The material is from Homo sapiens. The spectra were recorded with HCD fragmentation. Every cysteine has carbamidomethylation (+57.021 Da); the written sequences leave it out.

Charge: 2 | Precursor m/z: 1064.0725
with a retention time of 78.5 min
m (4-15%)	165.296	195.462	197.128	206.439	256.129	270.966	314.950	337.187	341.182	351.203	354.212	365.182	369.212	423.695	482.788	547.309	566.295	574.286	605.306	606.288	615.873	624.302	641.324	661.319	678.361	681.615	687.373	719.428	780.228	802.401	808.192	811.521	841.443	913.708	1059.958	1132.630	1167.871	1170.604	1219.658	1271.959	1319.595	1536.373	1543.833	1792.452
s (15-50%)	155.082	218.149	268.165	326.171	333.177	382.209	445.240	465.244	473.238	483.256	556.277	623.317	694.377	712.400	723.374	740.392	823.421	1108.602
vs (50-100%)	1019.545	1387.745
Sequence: PGLNTTGVPASLPVEFTIDAK
Confidence: 99%
Precursor mass error: +2.1 ppm
Share of listed intensity explained: 73%
From protein: Filamin-A (FLNA, P21333)
Protein positions: 1553-1573
Annotation:
m/z 218.15: y2
m/z 333.18: y3
m/z 547.31: y5
m/z 694.38: y6
m/z 823.42: y7
m/z 1019.55: y9
m/z 1132.63: y10
m/z 1219.66: y11
m/z 1387.75: y13
m/z 1543.83: y15
m/z 155.08: b2
m/z 268.17: b3
m/z 382.21: b4
m/z 483.26: b5
m/z 641.32: b7
m/z 740.39: b8
m/z 1108.60: b12
m/z 365.18: b4-NH3
m/z 465.24: b5-H2O
m/z 566.30: b6-H2O
m/z 623.32: b7-H2O
m/z 624.30: b7-NH3
m/z 723.37: b8-NH3
m/z 354.21: a4
m/z 712.40: a8
m/z 197.13: VP internal
m/z 256.13: PAS internal
m/z 326.17: PVE internal
m/z 369.21: PASL internal
m/z 473.24: PVEF internal
m/z 574.29: PVEFT internal
m/z 687.37: PVEFTI internal